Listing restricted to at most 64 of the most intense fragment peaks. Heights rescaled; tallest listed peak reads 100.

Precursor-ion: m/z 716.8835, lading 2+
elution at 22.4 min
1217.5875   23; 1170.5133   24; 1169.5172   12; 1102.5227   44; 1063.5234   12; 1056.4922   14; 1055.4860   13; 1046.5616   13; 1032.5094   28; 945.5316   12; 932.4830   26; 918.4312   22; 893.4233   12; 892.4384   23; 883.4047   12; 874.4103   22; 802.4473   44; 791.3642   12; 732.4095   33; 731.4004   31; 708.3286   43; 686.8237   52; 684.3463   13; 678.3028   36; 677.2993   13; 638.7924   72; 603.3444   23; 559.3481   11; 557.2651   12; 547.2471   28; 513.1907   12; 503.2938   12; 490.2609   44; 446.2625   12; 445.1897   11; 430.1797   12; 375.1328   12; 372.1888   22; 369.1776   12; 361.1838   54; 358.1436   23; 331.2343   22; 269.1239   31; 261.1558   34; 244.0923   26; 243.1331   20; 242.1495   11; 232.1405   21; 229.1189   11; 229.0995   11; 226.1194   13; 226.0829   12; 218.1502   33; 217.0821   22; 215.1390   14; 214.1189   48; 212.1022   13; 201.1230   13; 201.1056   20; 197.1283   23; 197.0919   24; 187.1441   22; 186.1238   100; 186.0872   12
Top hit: KEETGISELDIAK (confidence 80%); something unlisted (confidence 20%)
Annotated peaks: {"y2-NH3": 201.1230, "y2": 218.1502, "y3": 331.2343, "b3-H2O": 369.1776, "y4": 446.2625, "y5": 559.3481, "b8": 874.4103, "y9": 945.5316, "y10": 1046.5616, "b10": 1102.5227}

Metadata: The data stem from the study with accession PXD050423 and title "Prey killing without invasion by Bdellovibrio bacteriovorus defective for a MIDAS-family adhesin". Sample conditions: organism: Escherichia coli prey with Bdellovibrio bacteriovorus predator; strain: B. bacteriovorus HD100 Δbd0875 on E. coli S17-1; material: empty bdelloplasts enriched by Percoll gradient; genotype: predator deletion of bd0875 (MIDAS adhesin). Enzyme: trypsin. Setup: Q Exactive, HCD.